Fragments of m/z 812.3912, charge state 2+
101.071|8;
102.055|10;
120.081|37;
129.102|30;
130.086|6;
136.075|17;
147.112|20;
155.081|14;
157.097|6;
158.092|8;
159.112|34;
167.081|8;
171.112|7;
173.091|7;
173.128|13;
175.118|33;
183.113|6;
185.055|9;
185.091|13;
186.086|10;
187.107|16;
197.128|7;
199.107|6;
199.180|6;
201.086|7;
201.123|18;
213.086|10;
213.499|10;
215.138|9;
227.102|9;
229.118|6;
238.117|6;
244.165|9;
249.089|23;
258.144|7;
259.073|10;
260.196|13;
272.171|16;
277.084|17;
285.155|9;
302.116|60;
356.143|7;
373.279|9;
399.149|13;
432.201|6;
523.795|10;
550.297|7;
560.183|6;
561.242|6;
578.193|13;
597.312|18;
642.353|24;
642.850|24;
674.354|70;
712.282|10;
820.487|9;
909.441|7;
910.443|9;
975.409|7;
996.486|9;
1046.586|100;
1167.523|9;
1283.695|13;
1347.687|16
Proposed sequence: M(+15.99)EPGM(+15.99)PESFNVLIK
Probability correct: 0.50
Alternatives: M(+15.99)EPGM(+15.99)PESFNVLLK (0.50)
Measured neutral mass: 1622.768 Da
What each peak is under the best match: [(102.055, "imm. E"), (120.081, "imm. F"), (129.102, "y1-H2O"), (130.086, "y1-NH3"), (147.112, "y1"), (213.086, "b2-CH4SO"), (249.089, "a2"), (259.073, "b2-H2O"), (260.196, "y2"), (277.084, "b2"), (302.116, "int PGM(+15.99)"), (373.279, "y3"), (523.795, "y9^2"), (560.183, "b5-H2O"), (578.193, "b5"), (597.312, "y10^2"), (642.353, "y12-CH4SO^2"), (642.850, "y12-CH4SO^2 iso1"), (674.354, "y12^2"), (820.487, "y7"), (1046.586, "y9"), (1283.695, "y12-CH4SO"), (1347.687, "y12")]

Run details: Digestion of the proteins employed trypsin. Which instrument? Q Exactive HF.